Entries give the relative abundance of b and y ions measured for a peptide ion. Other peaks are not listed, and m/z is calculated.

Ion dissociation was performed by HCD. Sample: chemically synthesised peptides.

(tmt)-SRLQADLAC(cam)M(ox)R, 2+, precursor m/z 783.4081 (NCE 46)
m=175.119 i=87.99 <y1> | m=317.202 i=14.00 <b1> |
m=450.759 i=100.00 <b6^2+> | m=473.303 i=17.00 <b2> |
m=507.301 i=14.00 <b7^2+> | m=542.819 i=11.00 <b8^2+> |
m=586.387 i=12.00 <b3> | m=622.835 i=4.00 <b9^2+> |
m=714.446 i=6.00 <b4> | m=785.483 i=8.00 <b5> |
m=900.510 i=79.98 <b6> | m=1013.594 i=11.00 <b7> |
m=1084.631 i=9.00 <b8>

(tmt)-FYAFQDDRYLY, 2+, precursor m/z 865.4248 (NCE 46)
m=182.081 i=6.00 <y1> | m=295.165 i=11.00 <y2> |
m=377.239 i=100.00 <b1> | m=540.302 i=98.00 <b2> |
m=611.339 i=96.00 <b3> | m=614.330 i=37.01 <y4> |
m=636.814 i=2.00 <b8^2+> | m=729.357 i=34.01 <y5> |
m=758.407 i=27.00 <b4> | m=844.384 i=3.00 <y6> |
m=886.466 i=6.00 <b5> | m=1001.493 i=9.00 <b6> |
m=1116.520 i=11.00 <b7> | m=1119.510 i=3.00 <y8> |
m=1190.548 i=6.00 <y9> | m=1353.611 i=2.00 <y10>

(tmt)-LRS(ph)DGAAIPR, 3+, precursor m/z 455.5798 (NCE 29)
m=175.119 i=14.00 <y1> | m=250.181 i=17.00 <b2^2+> |
m=272.172 i=25.00 <y2> | m=333.681 i=27.00 <b3^2+> |
m=343.254 i=3.00 <b1> | m=385.256 i=13.00 <y3> |
m=391.194 i=100.00 <b4^2+> | m=419.705 i=29.00 <b5^2+> |
m=490.742 i=27.00 <b7^2+> | m=527.330 i=15.00 <y5> |
m=547.284 i=18.99 <b8^2+> | m=584.352 i=79.00 <y6> |
m=595.810 i=6.00 <b9^2+> | m=699.378 i=17.00 <y7>

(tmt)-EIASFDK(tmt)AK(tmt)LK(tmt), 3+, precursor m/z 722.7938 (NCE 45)
m=359.213 i=100.00 <b1> | m=376.276 i=54.00 <y1> |
m=459.331 i=3.00 <y4^2+> | m=472.297 i=38.99 <b2> |
m=489.360 i=17.00 <y2> | m=543.334 i=20.00 <b3> |
m=625.363 i=3.00 <b7^2+> | m=630.366 i=13.00 <b4> |
m=637.960 i=13.00 <y5^2+> | m=777.434 i=3.00 <b5> |
m=846.618 i=8.00 <y3> | m=892.461 i=15.00 <b6> |
m=917.655 i=7.00 <y4> | m=1320.756 i=4.00 <b8>

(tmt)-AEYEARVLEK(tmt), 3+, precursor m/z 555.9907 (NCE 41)
m=301.207 i=28.00 <b1> | m=376.276 i=70.02 <y1> |
m=430.250 i=77.98 <b2> | m=437.290 i=5.00 <y5^2+> |
m=472.808 i=100.00 <y6^2+> | m=475.251 i=29.00 <b6^2+> |
m=505.318 i=73.00 <y2> | m=524.785 i=4.00 <b7^2+> |
m=537.329 i=3.00 <y7^2+> | m=581.327 i=5.00 <b8^2+> |
m=593.313 i=58.98 <b3> | m=618.402 i=73.00 <y3> |
m=618.861 i=21.00 <y8^2+> | m=645.848 i=12.00 <b9^2+> |
m=683.382 i=10.00 <y9^2+> | m=717.471 i=45.00 <y4> |
m=722.356 i=95.02 <b4> | m=793.393 i=25.00 <b5>